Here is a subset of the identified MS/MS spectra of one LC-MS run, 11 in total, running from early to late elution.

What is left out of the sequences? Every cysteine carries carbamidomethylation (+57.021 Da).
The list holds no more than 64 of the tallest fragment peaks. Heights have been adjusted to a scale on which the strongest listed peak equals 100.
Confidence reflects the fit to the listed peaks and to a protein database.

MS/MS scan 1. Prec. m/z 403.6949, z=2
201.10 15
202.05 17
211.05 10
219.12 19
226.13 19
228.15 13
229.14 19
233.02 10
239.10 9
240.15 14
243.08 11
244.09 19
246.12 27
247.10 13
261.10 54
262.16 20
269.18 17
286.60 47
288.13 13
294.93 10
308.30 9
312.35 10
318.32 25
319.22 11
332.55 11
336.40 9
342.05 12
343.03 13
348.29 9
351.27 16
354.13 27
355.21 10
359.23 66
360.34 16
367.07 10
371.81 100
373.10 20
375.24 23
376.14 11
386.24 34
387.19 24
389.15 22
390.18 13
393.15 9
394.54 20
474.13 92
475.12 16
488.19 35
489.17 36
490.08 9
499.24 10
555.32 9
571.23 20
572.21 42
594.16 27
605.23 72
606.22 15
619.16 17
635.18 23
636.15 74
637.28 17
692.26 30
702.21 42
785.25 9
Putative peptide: NSMDLAR (98%)
Bonds covered: 5 of 6 | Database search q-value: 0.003
Peak identities:
202.05	b2
246.12	y2
359.23	y3
360.34	y3 isotope
394.54	precursor-H2O²⁺
474.13	y4
475.12	y4 isotope
605.23	y5
606.22	y5 isotope
692.26	y6

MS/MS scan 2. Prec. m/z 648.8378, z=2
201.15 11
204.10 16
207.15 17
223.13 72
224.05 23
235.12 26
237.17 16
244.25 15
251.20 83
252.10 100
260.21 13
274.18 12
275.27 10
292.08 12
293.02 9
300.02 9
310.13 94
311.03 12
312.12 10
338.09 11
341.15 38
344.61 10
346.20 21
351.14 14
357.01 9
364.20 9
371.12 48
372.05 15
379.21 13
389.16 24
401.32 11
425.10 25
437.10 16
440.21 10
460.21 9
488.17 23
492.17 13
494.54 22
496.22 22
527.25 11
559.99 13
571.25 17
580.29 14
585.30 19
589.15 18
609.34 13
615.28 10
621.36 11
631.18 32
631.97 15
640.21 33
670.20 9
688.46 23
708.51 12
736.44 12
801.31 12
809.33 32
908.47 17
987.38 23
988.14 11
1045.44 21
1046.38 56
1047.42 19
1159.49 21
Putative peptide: HNHVTVIADYK (99%)
Bonds covered: 9 of 10 | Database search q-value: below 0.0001
Peak identities:
252.10	b2
292.08	y2-H2O
310.13	y2
371.12	b3-H2O
389.16	b3
425.10	y3
460.21	a4
488.17	b4
496.22	y4
571.25	b5-H2O or y10-H2O²⁺
580.29	y10²⁺
589.15	b5
609.34	y5
670.20	b6-H2O
801.31	b7
809.33	y7
908.47	y8
987.38	b9
1045.44	y9
1159.49	y10

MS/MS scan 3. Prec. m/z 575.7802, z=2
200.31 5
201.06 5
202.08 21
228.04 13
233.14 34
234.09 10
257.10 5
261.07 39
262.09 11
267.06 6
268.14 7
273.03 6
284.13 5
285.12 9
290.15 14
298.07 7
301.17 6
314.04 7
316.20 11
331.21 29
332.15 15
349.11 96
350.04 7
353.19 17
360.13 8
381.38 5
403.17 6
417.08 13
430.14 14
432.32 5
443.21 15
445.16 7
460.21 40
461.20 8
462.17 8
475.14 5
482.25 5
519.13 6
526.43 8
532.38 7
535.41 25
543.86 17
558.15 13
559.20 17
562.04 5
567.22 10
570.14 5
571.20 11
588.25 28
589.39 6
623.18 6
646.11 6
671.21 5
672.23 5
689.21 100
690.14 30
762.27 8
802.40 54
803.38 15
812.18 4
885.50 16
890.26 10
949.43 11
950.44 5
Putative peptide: SNM[Oxidation]ITQGIDR (99%)
Bonds covered: 8 of 9 | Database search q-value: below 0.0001
Peak identities:
202.08	b2
273.03	y2-NH3
290.15	y2
331.21	b3-H2O
349.11	b3
350.04	b3 isotope
403.17	y3
443.21	y4-NH3
445.16	b4-NH3
460.21	y4
461.20	y4 isotope
462.17	b4
532.38	y9²⁺
588.25	y5
589.39	y5 isotope
671.21	y6-H2O
672.23	y6-NH3
689.21	y6
690.14	y6 isotope
802.40	y7
803.38	y7 isotope
949.43	y8
950.44	y8 isotope

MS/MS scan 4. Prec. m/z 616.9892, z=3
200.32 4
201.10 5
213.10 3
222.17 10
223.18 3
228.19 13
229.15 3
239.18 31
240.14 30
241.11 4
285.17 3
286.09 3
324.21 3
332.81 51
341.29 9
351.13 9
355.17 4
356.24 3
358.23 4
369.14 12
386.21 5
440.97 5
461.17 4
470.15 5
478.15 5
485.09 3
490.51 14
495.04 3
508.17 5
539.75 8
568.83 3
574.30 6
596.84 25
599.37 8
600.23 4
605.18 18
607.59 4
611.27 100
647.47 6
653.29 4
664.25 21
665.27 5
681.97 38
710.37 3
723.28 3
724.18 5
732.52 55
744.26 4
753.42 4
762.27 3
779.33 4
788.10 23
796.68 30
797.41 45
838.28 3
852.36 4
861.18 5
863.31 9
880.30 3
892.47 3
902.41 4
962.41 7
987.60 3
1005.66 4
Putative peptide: QKETGLNVVTDGEFRR (99%)
Bonds covered: 11 of 15 | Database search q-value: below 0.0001
Peak identities:
239.18	b2-H2O
332.81	y5²⁺
358.23	a3
369.14	b3-NH3
478.15	y3
490.51	y8²⁺
539.75	y9²⁺
596.84	y10²⁺
611.27	precursor-H2O³⁺
664.25	y5
665.27	y5 isotope
681.97	y12²⁺
732.52	y13²⁺
753.42	b7-H2O
779.33	y6
788.10	y14-H2O²⁺
796.68	y14²⁺
861.18	y15²⁺
863.31	y7-NH3
880.30	y7

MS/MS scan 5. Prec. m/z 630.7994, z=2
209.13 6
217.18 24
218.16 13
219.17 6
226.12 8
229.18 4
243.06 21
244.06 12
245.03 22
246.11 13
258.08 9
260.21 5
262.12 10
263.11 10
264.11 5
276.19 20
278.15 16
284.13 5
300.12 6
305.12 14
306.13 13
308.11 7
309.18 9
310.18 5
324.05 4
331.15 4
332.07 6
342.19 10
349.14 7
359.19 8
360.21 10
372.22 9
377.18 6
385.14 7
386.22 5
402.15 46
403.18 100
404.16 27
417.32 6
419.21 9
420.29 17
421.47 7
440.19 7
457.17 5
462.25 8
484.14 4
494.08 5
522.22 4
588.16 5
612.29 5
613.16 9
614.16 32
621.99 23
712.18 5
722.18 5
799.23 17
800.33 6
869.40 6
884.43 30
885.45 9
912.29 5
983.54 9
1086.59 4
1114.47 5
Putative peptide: QGYISSYWEK (90%)
Bonds covered: 3 of 9 | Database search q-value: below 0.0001
Peak identities:
258.08	y2-H2O
276.19	y2
331.15	b3-H2O
332.07	b3-NH3
349.14	b3
462.25	y3 or b4
621.99	precursor-H2O²⁺
712.18	y5
799.23	y6 or b7
912.29	y7

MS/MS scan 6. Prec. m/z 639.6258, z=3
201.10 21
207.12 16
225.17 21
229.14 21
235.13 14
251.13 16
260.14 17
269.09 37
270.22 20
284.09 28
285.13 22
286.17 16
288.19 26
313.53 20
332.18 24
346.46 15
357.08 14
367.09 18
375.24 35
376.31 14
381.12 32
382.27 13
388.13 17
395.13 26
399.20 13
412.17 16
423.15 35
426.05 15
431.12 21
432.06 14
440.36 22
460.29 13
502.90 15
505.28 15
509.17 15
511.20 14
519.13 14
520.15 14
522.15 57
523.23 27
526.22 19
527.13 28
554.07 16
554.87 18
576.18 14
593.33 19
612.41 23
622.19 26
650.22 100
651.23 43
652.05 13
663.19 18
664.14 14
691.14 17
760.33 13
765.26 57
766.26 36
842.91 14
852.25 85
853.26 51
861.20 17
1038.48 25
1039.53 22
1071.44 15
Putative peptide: GDLHMHSTWSDGAFSIR (90%)
Bonds covered: 11 of 16 | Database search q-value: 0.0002
Peak identities:
288.19	y2
375.24	y3
423.15	b4
440.36	b8²⁺
520.15	y9²⁺
522.15	y4
554.07	b5
593.33	y5
650.22	y6
651.23	y6 isotope
663.19	b12²⁺ or a6
691.14	b6
760.33	b7-H2O
765.26	y7
766.26	y7 isotope
852.25	y8
853.26	y8 isotope
1038.48	y9

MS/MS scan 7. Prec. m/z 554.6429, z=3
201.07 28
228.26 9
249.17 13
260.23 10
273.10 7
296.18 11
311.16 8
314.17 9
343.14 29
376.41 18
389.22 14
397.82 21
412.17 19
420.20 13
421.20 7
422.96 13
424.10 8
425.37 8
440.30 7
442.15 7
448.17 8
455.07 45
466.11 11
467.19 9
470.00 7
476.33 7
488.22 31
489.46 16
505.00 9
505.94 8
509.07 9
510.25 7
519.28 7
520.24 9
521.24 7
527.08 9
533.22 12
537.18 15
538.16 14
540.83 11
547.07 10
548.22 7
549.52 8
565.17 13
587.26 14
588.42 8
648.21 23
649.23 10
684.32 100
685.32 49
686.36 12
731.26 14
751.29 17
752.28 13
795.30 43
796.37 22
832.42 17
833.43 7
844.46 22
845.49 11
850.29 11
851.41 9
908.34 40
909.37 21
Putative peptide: LNHTVWVQPVVVDR (99%)
Bonds covered: 7 of 13 | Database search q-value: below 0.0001
Peak identities:
273.10	y2-NH3
376.41	b6²⁺
389.22	y3
448.17	b4-H2O
466.11	b4
488.22	y4
549.52	y9²⁺
565.17	b5
587.26	y5
684.32	y6
685.32	y6 isotope
751.29	b6
832.42	b7-H2O
833.43	b7-H2O isotope

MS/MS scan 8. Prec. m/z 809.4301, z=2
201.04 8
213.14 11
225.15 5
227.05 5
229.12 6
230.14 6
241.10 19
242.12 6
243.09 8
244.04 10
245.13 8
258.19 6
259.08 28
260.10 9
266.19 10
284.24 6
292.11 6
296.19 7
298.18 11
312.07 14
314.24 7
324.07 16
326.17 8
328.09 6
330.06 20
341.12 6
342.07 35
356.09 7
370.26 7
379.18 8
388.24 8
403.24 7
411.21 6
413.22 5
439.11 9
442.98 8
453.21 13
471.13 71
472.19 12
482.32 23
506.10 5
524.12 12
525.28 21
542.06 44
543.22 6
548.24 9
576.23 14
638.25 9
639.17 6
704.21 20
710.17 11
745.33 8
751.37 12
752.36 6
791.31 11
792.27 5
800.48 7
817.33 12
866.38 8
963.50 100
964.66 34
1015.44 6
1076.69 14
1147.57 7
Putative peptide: [Gln->pyro-Glu]-QTEEALPDIIHQLK (99%)
Bonds covered: 9 of 13 | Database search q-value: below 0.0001
Peak identities:
213.14	b2
243.09	y2-NH3
314.24	a3
324.07	b3-H2O
342.07	b3
370.26	y3-H2O
388.24	y3
453.21	b4-H2O
471.13	b4
472.19	b4 isotope
482.32	y8²⁺
524.12	b5-H2O
525.28	y4
542.06	b5
543.22	b5 isotope
638.25	b6-NH3
751.37	y6
800.48	precursor-H2O²⁺
866.38	y7
963.50	y8
964.66	y8 isotope
1076.69	y9
1147.57	y10

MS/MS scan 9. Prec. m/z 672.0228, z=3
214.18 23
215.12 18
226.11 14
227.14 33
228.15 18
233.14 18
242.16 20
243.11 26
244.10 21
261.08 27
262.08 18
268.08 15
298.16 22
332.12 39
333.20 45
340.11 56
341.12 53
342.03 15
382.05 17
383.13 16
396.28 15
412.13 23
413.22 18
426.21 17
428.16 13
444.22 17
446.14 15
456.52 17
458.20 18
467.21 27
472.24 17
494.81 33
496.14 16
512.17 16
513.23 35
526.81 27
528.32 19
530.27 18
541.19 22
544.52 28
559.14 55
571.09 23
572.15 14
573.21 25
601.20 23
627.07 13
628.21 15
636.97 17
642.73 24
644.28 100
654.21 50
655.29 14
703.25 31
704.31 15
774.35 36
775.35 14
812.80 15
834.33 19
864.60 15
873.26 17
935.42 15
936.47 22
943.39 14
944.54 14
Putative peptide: TLNVNADLAASAVAGALEADK (90%)
Bonds covered: 7 of 20 | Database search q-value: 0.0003
Peak identities:
333.20	y3
428.16	b4
644.28	y14²⁺
703.25	y7
704.31	y7 isotope
774.35	y8
775.35	y8 isotope
873.26	y9
944.54	y10

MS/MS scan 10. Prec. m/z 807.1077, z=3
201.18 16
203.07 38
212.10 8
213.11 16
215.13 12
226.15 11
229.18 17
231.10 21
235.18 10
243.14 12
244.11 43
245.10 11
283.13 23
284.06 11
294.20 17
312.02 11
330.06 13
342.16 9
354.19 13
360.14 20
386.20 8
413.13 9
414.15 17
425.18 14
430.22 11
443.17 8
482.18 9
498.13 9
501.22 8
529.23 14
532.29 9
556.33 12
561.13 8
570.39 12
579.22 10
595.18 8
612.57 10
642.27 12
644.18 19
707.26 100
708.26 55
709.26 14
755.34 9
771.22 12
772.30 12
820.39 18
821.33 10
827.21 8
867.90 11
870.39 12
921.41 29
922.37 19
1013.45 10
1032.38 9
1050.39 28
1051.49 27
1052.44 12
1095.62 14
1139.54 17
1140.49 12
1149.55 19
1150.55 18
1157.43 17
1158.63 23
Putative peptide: MVELNVYNGIPHLLAPVVTDPK (90%)
Bonds covered: 4 of 21 | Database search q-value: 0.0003
Peak identities:
203.07	a2
213.11	b2-H2O
226.15	y2-H2O
231.10	b2
244.11	y2
342.16	b3-H2O or y3-NH3
360.14	b3
443.17	y4-NH3
755.34	y7

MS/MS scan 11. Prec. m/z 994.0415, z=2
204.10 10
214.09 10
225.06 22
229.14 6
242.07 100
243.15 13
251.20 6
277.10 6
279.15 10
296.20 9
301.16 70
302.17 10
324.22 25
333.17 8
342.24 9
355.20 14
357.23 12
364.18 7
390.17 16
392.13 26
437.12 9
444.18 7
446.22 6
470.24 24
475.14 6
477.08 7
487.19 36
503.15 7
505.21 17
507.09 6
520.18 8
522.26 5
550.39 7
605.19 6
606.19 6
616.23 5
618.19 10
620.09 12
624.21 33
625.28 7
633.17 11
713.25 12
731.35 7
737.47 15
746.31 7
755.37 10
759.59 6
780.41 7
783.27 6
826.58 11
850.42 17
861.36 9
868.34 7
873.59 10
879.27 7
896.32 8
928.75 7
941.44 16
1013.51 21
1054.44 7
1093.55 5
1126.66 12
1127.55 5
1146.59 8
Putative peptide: LQLDYLDLYLIHWPGK (99%)
Bonds covered: 13 of 15 | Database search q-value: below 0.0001
Peak identities:
204.10	y2
214.09	a2
225.06	b2-NH3
242.07	b2
301.16	y3
355.20	b3
470.24	b4
487.19	y4
616.23	b5-NH3
624.21	y5
625.28	y5 isotope
633.17	b5
737.47	y6
746.31	b6
759.59	y12²⁺
850.42	y7
861.36	b7
873.59	y14²⁺
1013.51	y8
1126.66	y9
1127.55	y9 isotope

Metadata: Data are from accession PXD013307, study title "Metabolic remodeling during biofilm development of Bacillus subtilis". Biological source: Bacillus subtilis subsp. subtilis NCIB 3610 = ATCC 6051 = DSM 10. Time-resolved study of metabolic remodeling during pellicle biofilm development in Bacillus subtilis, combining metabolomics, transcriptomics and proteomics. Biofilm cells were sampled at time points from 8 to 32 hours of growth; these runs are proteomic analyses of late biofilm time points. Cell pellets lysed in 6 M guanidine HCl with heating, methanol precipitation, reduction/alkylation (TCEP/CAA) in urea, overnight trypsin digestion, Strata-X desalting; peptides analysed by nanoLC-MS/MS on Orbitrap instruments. Recorded for this sample: strain: NCIB 3610; material: pellicle biofilm cells; time: 28 h. Protein cleavage by trypsin. Fragmentation mode: HCD. Fragments were measured at unit resolution, so match them within 0.5 m/z.